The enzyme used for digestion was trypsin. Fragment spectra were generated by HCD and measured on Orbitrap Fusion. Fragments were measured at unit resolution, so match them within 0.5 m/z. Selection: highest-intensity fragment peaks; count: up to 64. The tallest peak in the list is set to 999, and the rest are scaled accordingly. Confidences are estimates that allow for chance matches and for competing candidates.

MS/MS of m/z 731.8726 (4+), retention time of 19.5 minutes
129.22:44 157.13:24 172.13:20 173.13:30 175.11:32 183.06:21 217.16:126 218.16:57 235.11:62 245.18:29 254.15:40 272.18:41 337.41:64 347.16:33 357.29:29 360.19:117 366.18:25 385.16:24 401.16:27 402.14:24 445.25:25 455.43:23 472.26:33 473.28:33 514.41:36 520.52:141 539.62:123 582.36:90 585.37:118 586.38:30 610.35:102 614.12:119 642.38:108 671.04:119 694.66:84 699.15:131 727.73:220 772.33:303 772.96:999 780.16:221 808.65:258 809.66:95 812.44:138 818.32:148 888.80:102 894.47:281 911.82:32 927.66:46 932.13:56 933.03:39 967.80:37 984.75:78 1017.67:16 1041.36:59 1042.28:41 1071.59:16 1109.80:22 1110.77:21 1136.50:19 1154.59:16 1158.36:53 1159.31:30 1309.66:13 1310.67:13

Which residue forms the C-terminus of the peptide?
The residue is arginine (R).

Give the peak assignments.
175.11 [y1]; 337.41 [y6^2]; 780.16 [y14^2]; 520.52 [y14^3]; 808.65 [y15^2]; 539.62 [y15^3]; 585.37 [y16^3]; 927.66 [y17^2]; 984.75 [y18^2]; 1041.36 [y19^2]; 694.66 [y19^3]; 1109.80 [y20^2]; 1158.36 [y21^2]; 818.32 [y22^3]; 894.47 [y24^3]; 245.18 [b2]; 360.19 [b3]; 610.35 [b5]; 1071.59 [b9]; 1309.66 [b11]; 157.13 [y1-H2O]; 217.16 [a2]; 445.25 [a4]; 582.36 [a5]; 727.73 [precursor-H2O^4]; 1310.67 [b11 isotope]

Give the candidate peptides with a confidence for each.
MIDLHPHLNTHGPPHTLQPDRASPSR
Estimated confidence: 99%

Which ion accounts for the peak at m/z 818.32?
The identity of the m/z 818.32 peak is y22^3: the last 22 residues (HPHLNTHGPPHTLQPDRASPSR), charge 3+.

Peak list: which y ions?
y1, y6, y14, y15, y16, y17, y18, y19, y20, y21, y22 and y24.

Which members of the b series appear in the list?
b2, b3, b5, b9 and b11.

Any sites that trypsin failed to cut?
Missed cleavages: 1; C-terminal to R21.